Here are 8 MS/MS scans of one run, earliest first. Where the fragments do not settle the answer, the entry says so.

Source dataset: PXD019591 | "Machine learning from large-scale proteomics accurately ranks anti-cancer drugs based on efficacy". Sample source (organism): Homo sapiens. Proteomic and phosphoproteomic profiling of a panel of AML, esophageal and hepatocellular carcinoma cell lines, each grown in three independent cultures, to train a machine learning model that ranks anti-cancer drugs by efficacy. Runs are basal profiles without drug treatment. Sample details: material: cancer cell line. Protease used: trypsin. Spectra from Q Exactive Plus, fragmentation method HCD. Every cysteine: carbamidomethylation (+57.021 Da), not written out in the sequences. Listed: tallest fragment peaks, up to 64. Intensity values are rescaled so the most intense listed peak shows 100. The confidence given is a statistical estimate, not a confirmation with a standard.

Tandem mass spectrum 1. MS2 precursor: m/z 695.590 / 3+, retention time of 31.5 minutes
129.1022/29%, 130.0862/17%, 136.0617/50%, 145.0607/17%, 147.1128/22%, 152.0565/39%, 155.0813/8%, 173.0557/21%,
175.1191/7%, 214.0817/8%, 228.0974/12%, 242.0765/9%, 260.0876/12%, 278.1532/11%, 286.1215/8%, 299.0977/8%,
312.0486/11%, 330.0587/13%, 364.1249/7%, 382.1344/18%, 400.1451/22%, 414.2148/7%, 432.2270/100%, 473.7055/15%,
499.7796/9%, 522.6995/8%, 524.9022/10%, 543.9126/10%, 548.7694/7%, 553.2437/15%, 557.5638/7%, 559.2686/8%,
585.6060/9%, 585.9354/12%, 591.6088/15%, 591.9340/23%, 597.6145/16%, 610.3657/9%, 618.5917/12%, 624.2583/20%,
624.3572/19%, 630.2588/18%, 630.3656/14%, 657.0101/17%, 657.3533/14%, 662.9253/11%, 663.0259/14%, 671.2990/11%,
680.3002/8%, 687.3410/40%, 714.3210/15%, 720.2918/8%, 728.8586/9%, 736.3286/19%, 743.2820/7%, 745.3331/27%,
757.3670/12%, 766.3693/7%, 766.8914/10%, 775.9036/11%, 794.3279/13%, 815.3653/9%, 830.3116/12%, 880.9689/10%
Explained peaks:
m/z 129.10: y1-H2O
m/z 130.09: y1-NH3
m/z 145.06: a2
m/z 147.11: y1
m/z 173.06: b2
m/z 242.08: b3-H2O
m/z 260.09: b3
m/z 278.15: y2
m/z 286.12: int PGM
m/z 299.10: b4-H2O
m/z 400.15: b5-H3PO4
m/z 414.21: y4-H2O
m/z 432.23: y4
m/z 522.70: b10-H3PO4++
m/z 662.93: parent-H3PO4+++
m/z 743.28: y7
m/z 745.33: y14-H3PO4++
m/z 794.33: y14++
m/z 830.31: y8
Top hit: DGSGT[+79.9663]PSRHS[+79.9663]LSGSS[+79.9663]PGMK
Est. probability: 0.45
Close rivals: DGSGT[+79.9663]PS[+79.9663]RHSLSGSS[+79.9663]PGMK (0.15); DGS[+79.9663]GTPSRHS[+79.9663]LSGSS[+79.9663]PGMK (0.10); DGSGT[+79.9663]PSRHS[+79.9663]LSGS[+79.9663]SPGMK (0.10)
Localization is not certain.

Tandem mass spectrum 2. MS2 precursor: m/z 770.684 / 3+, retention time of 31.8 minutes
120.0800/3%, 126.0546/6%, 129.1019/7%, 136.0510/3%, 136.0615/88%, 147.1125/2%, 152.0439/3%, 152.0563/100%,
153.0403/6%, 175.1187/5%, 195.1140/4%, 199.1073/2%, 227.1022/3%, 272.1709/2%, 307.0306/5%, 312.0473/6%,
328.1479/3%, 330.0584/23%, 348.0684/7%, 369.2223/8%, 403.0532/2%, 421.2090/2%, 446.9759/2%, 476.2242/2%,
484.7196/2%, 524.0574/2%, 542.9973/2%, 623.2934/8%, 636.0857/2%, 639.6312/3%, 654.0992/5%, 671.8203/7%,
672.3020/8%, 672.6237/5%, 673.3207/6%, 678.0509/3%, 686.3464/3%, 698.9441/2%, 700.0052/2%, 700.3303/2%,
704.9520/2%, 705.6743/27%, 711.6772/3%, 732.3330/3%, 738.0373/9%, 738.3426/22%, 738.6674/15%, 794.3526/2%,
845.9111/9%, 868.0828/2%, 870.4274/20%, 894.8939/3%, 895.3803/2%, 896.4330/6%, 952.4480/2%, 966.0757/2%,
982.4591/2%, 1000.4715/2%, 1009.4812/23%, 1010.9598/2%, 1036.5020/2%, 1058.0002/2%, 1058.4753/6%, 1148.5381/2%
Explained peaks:
m/z 175.12: y1
m/z 195.11: b2
m/z 328.15: int PET
m/z 421.21: b4
m/z 671.82: b13-H3PO4++
m/z 686.35: y6
m/z 738.04: parent-H3PO4+++
m/z 738.34: y13++
m/z 794.35: y14-NH3++
m/z 845.91: y16-H3PO4++
m/z 870.43: y8
m/z 894.89: y16++
m/z 896.43: y17-H3PO4++
m/z 1009.48: y19-H3PO4++
m/z 1036.50: y10-H3PO4
m/z 1058.00: y20-H3PO4++
m/z 1058.48: y19++
Top hit: PPPETPSEGRQPS[+79.9663]PSPSPTER
Est. probability: 0.90
Close rivals: none
Elemental formula: C94H149N28O38P; Explained intensity: 25%; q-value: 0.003; Specificity: one end was not made by the enzyme

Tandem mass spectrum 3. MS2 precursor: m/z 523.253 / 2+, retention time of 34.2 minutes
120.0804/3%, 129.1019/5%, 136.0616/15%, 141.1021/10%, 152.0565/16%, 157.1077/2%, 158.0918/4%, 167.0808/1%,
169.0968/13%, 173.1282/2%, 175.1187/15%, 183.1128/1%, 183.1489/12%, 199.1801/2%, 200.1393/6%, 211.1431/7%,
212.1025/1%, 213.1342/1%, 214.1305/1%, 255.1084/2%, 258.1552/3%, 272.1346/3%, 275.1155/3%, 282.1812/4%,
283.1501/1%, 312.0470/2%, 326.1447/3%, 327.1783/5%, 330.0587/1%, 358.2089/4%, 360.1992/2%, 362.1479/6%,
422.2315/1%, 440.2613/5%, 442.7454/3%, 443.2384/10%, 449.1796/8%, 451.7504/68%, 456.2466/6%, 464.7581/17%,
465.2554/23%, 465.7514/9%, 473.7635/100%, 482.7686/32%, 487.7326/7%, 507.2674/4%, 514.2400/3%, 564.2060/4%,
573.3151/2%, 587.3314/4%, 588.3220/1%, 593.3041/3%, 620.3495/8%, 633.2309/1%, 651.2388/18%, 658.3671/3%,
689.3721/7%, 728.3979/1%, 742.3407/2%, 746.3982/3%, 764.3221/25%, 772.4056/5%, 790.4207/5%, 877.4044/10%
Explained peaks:
m/z 120.08: Imm-F
m/z 157.11: y1-H2O
m/z 158.09: y1-NH3
m/z 175.12: y1
m/z 258.16: b2
m/z 272.13: y2-NH3
m/z 327.18: b3-H3PO4
m/z 360.20: y3
m/z 440.26: b4-H3PO4
m/z 473.76: parent-H3PO4++
m/z 507.27: y4
m/z 514.24: parent-NH3++
m/z 587.33: b5-H3PO4
m/z 620.35: y5
m/z 658.37: b6-H3PO4
m/z 689.37: y6-H3PO4
m/z 772.41: b7-H3PO4
m/z 790.42: y7-H3PO4
Top hit: RTS[+79.9663]LFANR via the M+1 peak
Est. probability: 0.98
Close rivals: none
Elemental formula: C41H70N15O15P; Explained intensity: 33%

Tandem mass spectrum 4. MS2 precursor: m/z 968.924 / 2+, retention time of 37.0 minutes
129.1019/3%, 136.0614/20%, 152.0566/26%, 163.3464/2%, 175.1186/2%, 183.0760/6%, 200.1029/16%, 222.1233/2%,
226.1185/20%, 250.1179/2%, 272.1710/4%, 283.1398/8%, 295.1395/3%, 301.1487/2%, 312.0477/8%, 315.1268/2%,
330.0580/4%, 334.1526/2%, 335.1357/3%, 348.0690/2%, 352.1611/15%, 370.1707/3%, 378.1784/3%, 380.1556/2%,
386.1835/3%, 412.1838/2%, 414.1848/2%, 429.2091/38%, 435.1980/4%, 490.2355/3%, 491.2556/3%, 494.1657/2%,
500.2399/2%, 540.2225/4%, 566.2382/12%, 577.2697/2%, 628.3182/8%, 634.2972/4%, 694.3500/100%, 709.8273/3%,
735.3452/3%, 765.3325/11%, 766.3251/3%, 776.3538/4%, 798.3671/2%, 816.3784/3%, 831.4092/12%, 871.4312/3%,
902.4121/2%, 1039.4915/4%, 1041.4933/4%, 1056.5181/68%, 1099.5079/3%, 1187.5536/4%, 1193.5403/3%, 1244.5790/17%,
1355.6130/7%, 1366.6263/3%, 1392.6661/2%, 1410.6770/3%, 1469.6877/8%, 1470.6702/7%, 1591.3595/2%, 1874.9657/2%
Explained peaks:
m/z 183.08: b2-NH3
m/z 200.10: b2
m/z 226.12: int PQ
m/z 283.14: b3-H2O
m/z 301.15: b3
m/z 315.13: y3-NH3
m/z 370.17: b4-H3PO4
m/z 412.18: y4-NH3
m/z 429.21: y4
m/z 491.26: int PPAPQ
m/z 494.17: int QTS[+79.9663]P
m/z 500.24: y5
m/z 628.32: int PQHPPA
m/z 694.35: y7
m/z 735.35: y14++
m/z 831.41: y8
m/z 1039.49: y10-NH3
m/z 1056.52: y10
m/z 1187.55: y11
m/z 1244.58: y12
m/z 1355.61: y13-NH3
m/z 1469.69: y14
Top hit: AQTS[+79.9663]PQGMPQHPPAPQGQ
Est. probability: 0.95
Close rivals: none
Elemental formula: C78H122N25O29PS; Explained intensity: 63%; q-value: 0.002; Specificity: one end was not made by the enzyme

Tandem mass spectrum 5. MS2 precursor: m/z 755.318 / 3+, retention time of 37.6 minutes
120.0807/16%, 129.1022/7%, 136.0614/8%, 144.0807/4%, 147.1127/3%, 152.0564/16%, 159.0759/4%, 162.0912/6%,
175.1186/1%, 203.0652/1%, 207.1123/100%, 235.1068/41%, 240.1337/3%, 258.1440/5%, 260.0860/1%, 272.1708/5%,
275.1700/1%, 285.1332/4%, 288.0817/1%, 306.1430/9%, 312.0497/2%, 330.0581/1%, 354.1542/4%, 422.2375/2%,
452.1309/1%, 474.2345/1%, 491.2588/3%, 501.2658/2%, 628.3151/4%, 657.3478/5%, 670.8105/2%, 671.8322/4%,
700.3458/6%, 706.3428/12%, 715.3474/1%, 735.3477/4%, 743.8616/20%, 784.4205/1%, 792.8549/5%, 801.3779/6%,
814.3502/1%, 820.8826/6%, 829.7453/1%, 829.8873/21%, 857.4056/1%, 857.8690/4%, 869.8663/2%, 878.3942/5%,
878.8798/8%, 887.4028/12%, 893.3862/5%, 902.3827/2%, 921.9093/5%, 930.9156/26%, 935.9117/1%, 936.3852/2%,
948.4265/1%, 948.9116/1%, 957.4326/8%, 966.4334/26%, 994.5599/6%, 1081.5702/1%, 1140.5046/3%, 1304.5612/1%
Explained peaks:
m/z 120.08: Imm-F
m/z 129.10: y1-H2O
m/z 147.11: y1
m/z 159.08: int AS
m/z 203.07: int SD
m/z 207.11: a2
m/z 235.11: b2
m/z 258.14: y2-NH3
m/z 260.09: int SDG
m/z 275.17: y2
m/z 288.08: int DGD
m/z 306.14: b3
m/z 422.24: y3
m/z 452.13: int HS[+79.9663]F
m/z 491.26: y4-H3PO4
m/z 628.32: y5-H3PO4
m/z 671.83: y11-H3PO4++
m/z 700.35: y12-H3PO4++
m/z 743.86: y13-H3PO4++
m/z 784.42: y6-H3PO4
m/z 792.85: y13++
m/z 801.38: y14-H3PO4++
m/z 829.89: y15-H3PO4++
m/z 869.87: y15-H2O++
m/z 878.88: y15++
m/z 887.40: y16-H3PO4++
m/z 930.92: y17-H3PO4++
m/z 936.39: y16++
m/z 966.43: y18-H3PO4++
m/z 994.56: y8-H3PO4
Top hit: SFASDGDSGTCSPLRHS[+79.9663]FQK
Est. probability: 0.95
Close rivals: none
Elemental formula: C91H139N28O36PS; Explained intensity: 72%; Specificity: one end was not made by the enzyme

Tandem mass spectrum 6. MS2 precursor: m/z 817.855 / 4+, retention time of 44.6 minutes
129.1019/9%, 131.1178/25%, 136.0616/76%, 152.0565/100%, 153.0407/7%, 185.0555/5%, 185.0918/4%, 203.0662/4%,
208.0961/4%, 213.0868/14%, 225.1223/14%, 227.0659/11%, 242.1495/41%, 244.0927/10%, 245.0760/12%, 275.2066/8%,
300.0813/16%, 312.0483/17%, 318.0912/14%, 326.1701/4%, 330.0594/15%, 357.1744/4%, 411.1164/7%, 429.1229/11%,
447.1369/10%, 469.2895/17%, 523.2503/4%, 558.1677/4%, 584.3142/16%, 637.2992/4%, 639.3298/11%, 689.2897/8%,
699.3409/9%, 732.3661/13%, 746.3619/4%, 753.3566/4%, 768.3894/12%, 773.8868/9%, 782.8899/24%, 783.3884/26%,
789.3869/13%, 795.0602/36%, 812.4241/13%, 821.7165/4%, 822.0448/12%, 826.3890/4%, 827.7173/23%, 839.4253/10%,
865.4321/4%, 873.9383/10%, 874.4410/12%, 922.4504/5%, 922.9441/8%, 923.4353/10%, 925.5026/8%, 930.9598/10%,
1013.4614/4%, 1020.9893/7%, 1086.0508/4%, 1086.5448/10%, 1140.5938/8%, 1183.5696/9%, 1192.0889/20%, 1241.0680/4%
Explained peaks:
m/z 129.10: y1-H2O
m/z 225.12: b2-NH3
m/z 242.15: b2
m/z 275.21: y2
m/z 300.08: int DSD-H2O
m/z 318.09: int DSD
m/z 326.17: int PDL
m/z 357.17: b3
m/z 447.14: int DSDE
m/z 469.29: y4
m/z 584.31: y5
m/z 639.33: y11++
m/z 699.34: y6
m/z 732.37: y13++
m/z 773.89: y14-H2O++
m/z 782.89: y14++
m/z 783.39: y14++ isotope
m/z 812.42: y7
m/z 839.43: y15++
m/z 873.94: y16-H3PO4++
m/z 874.44: y16-H3PO4++ isotope
m/z 922.94: y16++
m/z 925.50: y8
m/z 930.96: y17-H3PO4++
m/z 1013.46: b9
m/z 1140.59: y10
m/z 1241.07: y22-H3PO4++
Top hit: IQDSDEPDLS[+79.9663]QNS[+79.9663]ITGEHSQLLDDGHKK via the M+2 peak
Est. probability: 0.80
Close rivals: IQDS[+79.9663]DEPDLSQNS[+79.9663]ITGEHSQLLDDGHKK via the M+2 peak (0.15)
Localization is not certain.

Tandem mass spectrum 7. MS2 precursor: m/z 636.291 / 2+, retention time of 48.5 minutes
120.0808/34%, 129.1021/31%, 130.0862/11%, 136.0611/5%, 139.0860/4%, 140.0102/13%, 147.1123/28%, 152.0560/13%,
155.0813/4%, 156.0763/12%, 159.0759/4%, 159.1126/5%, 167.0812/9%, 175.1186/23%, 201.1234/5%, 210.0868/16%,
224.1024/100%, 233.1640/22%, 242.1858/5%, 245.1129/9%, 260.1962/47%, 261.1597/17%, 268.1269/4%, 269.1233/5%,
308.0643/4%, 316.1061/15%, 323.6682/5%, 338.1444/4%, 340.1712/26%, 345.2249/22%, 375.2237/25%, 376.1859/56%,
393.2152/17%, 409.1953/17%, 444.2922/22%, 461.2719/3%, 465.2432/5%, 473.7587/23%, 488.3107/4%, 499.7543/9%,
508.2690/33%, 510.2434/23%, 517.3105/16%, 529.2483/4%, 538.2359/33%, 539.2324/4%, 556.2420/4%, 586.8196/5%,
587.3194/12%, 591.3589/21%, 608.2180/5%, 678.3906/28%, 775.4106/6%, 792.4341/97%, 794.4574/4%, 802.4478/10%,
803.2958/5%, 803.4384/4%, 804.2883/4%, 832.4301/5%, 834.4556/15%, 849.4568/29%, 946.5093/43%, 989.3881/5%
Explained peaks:
m/z 120.08: Imm-F
m/z 159.08: b2
m/z 175.12: y1
m/z 269.12: int PGN
m/z 308.06: b3-H2O
m/z 345.22: y3
m/z 444.29: y4
m/z 465.24: y9-NH3++
m/z 473.76: y9++
m/z 508.27: y10-H3PO4++
m/z 591.36: y5
m/z 678.39: y6
m/z 775.41: y7-NH3
m/z 792.43: y7
m/z 832.43: y8-NH3
m/z 849.46: y8
m/z 946.51: y9
Top hit: ASS[+79.9663]PGNSFVGLR
Est. probability: 0.99
Close rivals: none
Elemental formula: C51H83N16O20P; Explained intensity: 37%; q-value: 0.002; Specificity: one end was not made by the enzyme

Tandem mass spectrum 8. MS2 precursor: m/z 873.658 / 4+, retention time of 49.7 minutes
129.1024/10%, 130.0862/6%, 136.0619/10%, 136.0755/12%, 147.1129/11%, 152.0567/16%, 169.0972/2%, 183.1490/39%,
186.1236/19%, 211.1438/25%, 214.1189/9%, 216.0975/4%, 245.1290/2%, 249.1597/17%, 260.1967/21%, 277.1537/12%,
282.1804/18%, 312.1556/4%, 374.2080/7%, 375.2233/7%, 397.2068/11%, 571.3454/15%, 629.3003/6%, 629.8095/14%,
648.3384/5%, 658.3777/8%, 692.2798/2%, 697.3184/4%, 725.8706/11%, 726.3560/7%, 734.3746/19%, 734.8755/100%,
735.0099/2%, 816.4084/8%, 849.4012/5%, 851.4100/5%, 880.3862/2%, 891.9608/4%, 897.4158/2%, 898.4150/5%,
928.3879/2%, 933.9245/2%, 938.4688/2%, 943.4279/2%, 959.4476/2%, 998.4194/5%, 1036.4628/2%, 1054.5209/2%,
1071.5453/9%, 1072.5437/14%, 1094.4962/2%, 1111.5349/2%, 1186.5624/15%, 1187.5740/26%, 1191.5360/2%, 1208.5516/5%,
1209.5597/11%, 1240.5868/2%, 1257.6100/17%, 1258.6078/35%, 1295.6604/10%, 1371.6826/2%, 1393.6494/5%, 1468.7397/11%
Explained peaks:
m/z 129.10: y1-H2O
m/z 130.09: y1-NH3
m/z 147.11: y1
m/z 186.12: a2
m/z 214.12: b2
m/z 648.34: y12-H3PO4++
m/z 891.96: y17-H3PO4++
m/z 938.47: y9-H3PO4
m/z 1295.66: y12-H3PO4
m/z 1393.65: y12
Top hit: NVDSLSAPHNHPPEDPFGSVPFISHSGS[+79.9663]PEKK via the M+1 peak
Est. probability: 0.40
Close rivals: NVDSLSAPHNHPPEDPFGSVPFISHS[+79.9663]GSPEKK via the M+1 peak (0.10); NVDSLSAPHNHPPEDPFGSVPFIS[+79.9663]HSGSPEKK via the M+1 peak (0.10)
Localization is not certain.